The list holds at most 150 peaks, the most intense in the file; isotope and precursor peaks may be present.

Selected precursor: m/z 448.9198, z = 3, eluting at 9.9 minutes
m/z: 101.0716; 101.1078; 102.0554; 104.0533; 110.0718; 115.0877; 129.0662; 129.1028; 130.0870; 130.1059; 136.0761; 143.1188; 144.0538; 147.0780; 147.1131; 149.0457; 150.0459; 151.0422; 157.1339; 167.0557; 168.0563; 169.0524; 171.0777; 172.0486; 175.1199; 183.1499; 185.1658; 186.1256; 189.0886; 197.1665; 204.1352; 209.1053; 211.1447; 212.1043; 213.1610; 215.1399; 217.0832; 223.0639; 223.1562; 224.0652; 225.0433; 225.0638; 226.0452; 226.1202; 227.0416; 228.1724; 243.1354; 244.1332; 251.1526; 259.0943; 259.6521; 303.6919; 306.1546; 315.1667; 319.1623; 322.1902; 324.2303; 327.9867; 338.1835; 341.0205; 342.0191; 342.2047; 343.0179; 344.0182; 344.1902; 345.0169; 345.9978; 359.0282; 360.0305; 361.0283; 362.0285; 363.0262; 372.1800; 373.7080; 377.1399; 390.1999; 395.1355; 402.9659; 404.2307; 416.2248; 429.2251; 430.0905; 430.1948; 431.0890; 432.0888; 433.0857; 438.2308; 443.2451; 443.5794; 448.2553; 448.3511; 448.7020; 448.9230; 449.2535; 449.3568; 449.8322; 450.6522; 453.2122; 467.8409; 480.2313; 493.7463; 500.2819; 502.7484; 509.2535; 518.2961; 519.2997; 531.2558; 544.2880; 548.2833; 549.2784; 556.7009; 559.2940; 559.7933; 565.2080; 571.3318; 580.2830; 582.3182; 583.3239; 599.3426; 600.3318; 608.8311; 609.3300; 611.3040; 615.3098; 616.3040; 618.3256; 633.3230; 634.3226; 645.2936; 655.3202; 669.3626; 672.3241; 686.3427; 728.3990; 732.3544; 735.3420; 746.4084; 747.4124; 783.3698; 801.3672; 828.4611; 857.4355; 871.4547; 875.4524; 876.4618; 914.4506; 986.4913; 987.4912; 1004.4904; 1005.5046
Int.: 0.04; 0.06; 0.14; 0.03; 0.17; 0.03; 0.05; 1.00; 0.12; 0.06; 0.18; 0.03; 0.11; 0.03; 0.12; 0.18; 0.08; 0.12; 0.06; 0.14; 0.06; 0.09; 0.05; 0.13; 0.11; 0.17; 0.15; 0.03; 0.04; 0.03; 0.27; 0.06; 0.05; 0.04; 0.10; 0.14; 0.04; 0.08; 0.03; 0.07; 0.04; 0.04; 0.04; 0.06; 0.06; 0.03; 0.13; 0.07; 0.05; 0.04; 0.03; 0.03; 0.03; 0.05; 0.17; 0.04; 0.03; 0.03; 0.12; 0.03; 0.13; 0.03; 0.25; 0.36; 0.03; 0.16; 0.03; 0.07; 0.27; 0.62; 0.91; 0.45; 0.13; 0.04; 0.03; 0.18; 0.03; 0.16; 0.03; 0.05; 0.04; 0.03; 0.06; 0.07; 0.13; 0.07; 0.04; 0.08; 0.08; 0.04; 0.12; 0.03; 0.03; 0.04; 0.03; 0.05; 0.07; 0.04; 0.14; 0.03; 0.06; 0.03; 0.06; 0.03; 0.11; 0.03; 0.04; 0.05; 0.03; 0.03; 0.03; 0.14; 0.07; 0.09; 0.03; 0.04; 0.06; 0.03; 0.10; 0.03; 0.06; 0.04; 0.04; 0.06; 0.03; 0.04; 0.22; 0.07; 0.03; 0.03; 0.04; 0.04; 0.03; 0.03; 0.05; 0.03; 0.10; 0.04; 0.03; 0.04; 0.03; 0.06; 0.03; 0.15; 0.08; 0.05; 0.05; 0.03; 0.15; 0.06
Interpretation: KVLEEIDKAN[Deamidated]GK [99%]
Formula: C58H101N15O21
Error: +5.9 ppm
Organism: Saccharomyces cerevisiae
Ions assigned: a1 at 101.1078 | Imm-E at 102.0554 | y1-H2O at 129.1028 | y1-NH3 at 130.0870 | y1-H2O 13C at 130.1059 | y1 at 147.1131 | y2-H2O at 186.1256 | y2 at 204.1352 | b2-NH3 at 211.1447 | b2 at 228.1724 | y5^2 at 259.6521 | internal DKA at 315.1667 | y3 at 319.1623 | b3-NH3 at 324.2303 | internal VLE at 342.2047 | internal LEE at 372.1800 | y7^2 at 373.7080 | y4 at 390.1999 | y8-H2O^2 at 429.2251 | internal DKAN[Deamidated] at 430.1948 | y8^2 at 438.2308 | prec-NH3^3 at 443.2451 | prec-NH3^3 13C at 443.5794 | y9-H2O^2 at 493.7463 | y9^2 at 502.7484 | y5 at 518.2961 | y5 13C at 519.2997 | y10^2 at 559.2940 | y10^2 13C at 559.7933 | b5-NH3 at 582.3182 | b5-NH3 13C at 583.3239 | b5 at 599.3426 | y11^2 at 608.8311 | y11^2 13C at 609.3300 | y6-H2O at 615.3098 | y6 at 633.3230 | y6 13C at 634.3226 | y7-H2O at 728.3990 | y7 at 746.4084 | y7 13C at 747.4124 | y8-H2O at 857.4355 | y8 at 875.4524 | y8 13C at 876.4618 | y9-H2O at 986.4913 | y9-H2O 13C at 987.4912 | y9 at 1004.4904

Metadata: The sample derives from Saccharomyces cerevisiae. Sample conditions: material: mitochondria; genotype: fmp40 deletion; method: Orbitrap Exploris 480, DDA positive mode. The proteins had been digested by trypsin. Method used for fragmentation: HCD.